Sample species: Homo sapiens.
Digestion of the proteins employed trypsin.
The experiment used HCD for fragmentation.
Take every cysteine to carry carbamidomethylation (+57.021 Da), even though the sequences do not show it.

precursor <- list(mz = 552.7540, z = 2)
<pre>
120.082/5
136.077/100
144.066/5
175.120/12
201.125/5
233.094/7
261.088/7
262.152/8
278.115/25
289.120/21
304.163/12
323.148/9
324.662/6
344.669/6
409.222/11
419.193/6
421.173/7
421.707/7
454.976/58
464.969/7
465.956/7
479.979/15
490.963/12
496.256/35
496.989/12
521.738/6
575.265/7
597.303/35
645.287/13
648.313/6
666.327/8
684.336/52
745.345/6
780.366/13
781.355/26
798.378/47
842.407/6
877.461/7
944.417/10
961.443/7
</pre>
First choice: (ac)-TYNSTSFSR (0.99)
Share of listed intensity explained: 65%
From protein: Solute carrier organic anion transporter family member 1B1 (SLCO1B1, Q9Y6L6)
Location: 615-623
Taxon: Homo sapiens
Residues whose order the peaks leave open: none
Annotation: 136.077: imm(Y), 684.336: y6, 798.378: y7, 597.303: y5, 496.256: y4, 781.355: y7-NH3, 278.115: YN internal, 289.120: b2-H2O, 780.366: y7-H2O, 175.120: y1, 409.222: y3, 944.417: y8-NH3, 262.152: y2, 666.327: y6-H2O, 421.173: b3, 961.443: y8, 144.066: b1, 120.082: imm(F)